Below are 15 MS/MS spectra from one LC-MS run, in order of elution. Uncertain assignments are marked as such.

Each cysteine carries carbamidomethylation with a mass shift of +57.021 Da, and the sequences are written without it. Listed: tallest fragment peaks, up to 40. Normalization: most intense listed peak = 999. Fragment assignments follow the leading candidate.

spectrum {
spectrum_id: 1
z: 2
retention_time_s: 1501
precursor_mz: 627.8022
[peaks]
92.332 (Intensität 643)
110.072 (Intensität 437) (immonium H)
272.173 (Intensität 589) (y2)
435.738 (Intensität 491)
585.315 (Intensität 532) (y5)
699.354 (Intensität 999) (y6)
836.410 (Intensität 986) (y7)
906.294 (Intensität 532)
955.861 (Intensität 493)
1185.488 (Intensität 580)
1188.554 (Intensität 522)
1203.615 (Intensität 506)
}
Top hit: PSSFHNNAQPR [probable, 90%]

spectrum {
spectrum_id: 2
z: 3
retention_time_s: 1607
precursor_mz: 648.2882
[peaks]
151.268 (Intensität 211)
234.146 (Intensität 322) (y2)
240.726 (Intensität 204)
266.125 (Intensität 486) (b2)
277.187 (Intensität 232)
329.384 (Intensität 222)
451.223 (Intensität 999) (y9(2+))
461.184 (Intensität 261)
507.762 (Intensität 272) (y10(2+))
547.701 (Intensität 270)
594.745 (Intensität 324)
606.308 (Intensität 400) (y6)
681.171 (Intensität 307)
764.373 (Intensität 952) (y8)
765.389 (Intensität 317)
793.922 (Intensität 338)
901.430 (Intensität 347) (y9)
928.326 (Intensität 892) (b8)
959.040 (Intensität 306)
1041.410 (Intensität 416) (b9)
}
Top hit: HQEESDSDIHGTPSSTSK at M+1 [probable, 90%]

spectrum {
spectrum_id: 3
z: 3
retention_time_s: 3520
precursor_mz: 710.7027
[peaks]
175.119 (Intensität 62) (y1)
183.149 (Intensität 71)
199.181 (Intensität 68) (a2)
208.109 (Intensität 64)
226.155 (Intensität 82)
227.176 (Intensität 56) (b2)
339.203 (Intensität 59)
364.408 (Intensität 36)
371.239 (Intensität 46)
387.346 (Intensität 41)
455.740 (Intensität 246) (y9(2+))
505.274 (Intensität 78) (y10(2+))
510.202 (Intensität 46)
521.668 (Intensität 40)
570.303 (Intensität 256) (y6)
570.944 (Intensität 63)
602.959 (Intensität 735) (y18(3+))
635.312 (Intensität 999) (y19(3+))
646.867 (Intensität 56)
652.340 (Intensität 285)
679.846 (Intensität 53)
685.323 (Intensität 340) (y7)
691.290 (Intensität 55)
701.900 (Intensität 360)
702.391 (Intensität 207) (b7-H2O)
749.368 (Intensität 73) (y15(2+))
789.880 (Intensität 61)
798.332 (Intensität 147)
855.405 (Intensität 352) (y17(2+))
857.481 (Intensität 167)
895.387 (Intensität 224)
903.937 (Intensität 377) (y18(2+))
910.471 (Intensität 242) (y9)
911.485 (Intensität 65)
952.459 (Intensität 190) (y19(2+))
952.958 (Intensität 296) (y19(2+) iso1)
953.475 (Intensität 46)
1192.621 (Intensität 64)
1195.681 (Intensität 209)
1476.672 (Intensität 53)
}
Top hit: ILPPPDSQSADVPKN(+0.98)GSPGPR [probable, 90%]

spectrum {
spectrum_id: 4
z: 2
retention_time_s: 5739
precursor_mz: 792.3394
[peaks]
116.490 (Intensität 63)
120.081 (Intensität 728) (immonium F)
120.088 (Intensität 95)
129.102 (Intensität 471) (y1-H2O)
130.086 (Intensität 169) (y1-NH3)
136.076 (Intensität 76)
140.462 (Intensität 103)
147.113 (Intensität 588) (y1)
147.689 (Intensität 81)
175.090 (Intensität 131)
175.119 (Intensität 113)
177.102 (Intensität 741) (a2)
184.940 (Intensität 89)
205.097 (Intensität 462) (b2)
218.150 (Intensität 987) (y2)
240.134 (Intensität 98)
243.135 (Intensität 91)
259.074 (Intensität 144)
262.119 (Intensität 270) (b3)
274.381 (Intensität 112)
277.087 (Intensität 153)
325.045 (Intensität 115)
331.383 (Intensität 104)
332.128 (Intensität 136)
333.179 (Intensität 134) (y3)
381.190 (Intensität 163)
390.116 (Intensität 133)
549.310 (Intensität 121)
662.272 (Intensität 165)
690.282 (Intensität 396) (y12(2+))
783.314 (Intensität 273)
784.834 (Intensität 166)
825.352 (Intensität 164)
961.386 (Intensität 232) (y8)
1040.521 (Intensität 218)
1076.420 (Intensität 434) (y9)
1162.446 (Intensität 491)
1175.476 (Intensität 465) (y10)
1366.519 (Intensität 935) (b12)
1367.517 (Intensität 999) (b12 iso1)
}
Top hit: GFGFVDFNSEEDAK with a sodium ion in place of a proton (+21.982 Da); the site is not settled [probable, 90%]

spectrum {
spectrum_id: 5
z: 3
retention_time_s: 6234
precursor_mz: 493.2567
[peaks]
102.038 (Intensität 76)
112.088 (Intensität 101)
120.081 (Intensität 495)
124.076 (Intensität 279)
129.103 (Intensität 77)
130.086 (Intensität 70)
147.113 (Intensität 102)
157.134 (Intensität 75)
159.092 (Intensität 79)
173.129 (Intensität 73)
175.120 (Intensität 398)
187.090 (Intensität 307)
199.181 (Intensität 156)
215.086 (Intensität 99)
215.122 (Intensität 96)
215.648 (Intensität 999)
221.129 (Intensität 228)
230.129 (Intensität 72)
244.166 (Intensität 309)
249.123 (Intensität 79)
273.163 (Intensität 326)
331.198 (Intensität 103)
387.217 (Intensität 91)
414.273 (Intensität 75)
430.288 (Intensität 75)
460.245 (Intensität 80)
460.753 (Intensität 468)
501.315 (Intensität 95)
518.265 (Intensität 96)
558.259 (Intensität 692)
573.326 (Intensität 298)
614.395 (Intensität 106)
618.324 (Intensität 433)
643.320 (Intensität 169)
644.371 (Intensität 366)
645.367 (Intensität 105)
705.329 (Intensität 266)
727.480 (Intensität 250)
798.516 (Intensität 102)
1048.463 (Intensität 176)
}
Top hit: no confident match

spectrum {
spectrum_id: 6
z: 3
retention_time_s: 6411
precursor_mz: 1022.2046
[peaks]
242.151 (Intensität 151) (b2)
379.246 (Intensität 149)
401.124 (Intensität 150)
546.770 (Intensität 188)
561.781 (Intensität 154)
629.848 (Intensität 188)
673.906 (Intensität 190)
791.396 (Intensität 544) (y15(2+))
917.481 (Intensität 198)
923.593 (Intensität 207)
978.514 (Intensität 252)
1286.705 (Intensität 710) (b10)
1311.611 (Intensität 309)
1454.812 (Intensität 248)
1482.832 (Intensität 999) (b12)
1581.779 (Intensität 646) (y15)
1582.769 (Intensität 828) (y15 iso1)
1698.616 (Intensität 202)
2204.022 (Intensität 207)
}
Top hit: LQEILRPCYIPVPSSSSSTLSNICLTK at M+1 [possible, 60%]

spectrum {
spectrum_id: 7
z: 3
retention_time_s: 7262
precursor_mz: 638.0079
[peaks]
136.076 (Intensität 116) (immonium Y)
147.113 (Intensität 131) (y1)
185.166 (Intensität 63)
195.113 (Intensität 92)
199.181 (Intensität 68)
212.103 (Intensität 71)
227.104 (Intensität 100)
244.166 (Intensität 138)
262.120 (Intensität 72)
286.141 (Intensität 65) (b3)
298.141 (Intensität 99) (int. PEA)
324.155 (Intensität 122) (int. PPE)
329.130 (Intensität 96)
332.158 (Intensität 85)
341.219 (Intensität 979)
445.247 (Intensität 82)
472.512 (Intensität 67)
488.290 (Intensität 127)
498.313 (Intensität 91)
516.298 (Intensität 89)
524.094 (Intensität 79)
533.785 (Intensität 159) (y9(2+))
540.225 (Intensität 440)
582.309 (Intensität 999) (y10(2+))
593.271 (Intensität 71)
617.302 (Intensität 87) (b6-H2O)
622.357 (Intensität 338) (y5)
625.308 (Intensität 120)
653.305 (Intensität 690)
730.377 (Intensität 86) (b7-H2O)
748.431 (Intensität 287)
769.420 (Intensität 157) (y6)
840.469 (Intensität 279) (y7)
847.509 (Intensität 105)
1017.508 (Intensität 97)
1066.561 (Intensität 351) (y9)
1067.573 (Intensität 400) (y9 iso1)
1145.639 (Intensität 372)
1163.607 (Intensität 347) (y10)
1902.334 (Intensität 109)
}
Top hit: LGDSVYLPPEAFTFNIK at M+1 [probable, 90%]

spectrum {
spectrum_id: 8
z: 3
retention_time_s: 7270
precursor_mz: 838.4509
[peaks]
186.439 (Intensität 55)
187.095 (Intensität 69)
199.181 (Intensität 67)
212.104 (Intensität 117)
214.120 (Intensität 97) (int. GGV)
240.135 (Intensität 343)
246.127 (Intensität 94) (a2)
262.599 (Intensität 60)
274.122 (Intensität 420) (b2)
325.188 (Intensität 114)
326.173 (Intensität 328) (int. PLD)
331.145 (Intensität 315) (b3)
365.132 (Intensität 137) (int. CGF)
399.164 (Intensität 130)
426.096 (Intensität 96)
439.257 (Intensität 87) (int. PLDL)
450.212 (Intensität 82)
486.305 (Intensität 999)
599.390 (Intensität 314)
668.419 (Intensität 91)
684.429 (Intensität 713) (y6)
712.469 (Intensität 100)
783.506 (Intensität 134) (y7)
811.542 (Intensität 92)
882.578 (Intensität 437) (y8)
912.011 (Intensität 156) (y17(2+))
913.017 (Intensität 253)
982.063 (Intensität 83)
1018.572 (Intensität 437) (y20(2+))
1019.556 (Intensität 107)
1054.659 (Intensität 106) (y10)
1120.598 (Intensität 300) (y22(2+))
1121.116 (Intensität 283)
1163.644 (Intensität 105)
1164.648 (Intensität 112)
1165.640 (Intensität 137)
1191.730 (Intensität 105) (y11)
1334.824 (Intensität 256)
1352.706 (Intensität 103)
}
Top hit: LCGFGGVLSCGLTHTAVVPLDLVK [probable, 90%]

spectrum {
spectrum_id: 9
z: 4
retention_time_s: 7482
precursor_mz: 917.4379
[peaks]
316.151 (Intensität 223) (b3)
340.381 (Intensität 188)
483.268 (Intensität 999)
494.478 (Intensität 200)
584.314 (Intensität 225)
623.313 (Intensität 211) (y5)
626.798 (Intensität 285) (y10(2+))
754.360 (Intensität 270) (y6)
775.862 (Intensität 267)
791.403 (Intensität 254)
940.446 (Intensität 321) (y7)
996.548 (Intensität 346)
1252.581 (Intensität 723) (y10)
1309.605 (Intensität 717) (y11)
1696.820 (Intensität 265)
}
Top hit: SEVFYPGETVVHGPGEATALEWGPNTWMVEYGR at M+1 [possible, 60%]

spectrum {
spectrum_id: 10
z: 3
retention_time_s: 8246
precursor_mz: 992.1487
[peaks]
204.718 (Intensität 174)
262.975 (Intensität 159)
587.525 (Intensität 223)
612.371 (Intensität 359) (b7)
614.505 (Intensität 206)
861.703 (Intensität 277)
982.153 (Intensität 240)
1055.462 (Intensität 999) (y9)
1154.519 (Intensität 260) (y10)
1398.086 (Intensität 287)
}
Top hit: VVGVSAVVGTGFDELCTQVTSAAEEYER at M+1 [possible, 60%]

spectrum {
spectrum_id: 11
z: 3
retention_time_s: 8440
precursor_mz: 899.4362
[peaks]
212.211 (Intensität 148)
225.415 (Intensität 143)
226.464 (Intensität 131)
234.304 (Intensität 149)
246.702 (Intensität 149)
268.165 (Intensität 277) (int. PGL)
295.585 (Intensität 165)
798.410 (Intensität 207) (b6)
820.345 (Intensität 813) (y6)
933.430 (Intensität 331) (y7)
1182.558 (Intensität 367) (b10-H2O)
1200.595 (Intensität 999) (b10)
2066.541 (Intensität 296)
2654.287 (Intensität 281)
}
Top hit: QWLIEQIDSSMYPGLIWENDEK at M+2 [possible, 60%]

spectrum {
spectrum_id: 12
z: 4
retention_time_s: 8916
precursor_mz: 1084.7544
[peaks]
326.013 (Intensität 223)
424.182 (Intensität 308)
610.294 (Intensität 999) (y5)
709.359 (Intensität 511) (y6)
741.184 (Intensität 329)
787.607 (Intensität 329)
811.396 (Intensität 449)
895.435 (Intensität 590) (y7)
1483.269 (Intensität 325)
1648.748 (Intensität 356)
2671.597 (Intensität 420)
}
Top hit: TPQEGAQTSLYCALTEGLESLSGSHFSDCQLAWVSYQGR at M+2 [possible, 50%]

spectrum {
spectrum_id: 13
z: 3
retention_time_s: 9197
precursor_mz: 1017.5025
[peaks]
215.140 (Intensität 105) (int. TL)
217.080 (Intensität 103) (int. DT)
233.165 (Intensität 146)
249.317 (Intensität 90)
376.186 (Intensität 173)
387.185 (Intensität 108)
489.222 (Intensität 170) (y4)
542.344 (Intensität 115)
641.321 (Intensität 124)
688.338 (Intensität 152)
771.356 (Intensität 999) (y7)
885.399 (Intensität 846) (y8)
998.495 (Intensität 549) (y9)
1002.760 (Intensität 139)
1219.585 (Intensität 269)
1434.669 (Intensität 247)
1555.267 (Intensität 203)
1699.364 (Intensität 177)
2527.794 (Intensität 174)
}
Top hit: LDTLVDFPISDLDMSEFLINPNAGPCR at M+1 [possible, 60%]

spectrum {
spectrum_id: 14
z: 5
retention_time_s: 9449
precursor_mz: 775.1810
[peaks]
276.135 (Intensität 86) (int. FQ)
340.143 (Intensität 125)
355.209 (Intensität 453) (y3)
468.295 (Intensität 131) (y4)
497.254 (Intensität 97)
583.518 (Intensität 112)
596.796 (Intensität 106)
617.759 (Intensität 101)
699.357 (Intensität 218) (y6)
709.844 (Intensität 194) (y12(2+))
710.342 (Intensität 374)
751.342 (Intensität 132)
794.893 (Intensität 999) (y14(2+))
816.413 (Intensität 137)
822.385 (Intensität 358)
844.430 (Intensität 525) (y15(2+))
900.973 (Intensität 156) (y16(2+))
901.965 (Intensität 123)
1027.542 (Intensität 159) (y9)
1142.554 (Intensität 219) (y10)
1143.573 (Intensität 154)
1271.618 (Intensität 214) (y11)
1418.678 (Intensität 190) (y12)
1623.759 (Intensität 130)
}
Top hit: LRFQSSAVM(+15.99)ALQEACEAYLVGLFEDTNLCAIHAK [probable, 90%]

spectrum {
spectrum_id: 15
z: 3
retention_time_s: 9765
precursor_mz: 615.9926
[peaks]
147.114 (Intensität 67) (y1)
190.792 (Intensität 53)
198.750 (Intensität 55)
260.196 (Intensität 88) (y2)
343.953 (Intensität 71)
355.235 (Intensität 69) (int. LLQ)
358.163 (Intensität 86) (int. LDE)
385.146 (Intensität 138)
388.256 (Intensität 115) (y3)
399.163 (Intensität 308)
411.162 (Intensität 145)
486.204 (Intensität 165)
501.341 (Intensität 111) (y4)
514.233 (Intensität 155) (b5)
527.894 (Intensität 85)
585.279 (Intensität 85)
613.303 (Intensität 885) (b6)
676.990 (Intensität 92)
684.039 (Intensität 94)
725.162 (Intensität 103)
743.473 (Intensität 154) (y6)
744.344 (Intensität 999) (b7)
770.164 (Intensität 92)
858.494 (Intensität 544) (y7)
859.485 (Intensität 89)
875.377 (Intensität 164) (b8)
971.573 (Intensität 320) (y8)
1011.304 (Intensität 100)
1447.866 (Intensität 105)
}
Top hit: M(+15.99)VVD(-18.01)AVMMLDELLQLK [probable, 85%]

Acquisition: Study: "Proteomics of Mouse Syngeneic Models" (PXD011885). The biological material was derived from Mus musculus. The sample: strain: A20; tumor type: B cell lymphoma; extract: membrane-enriched fraction. Enzyme used for proteolysis: trypsin. Fragment spectra were generated by HCD and measured on Q Exactive.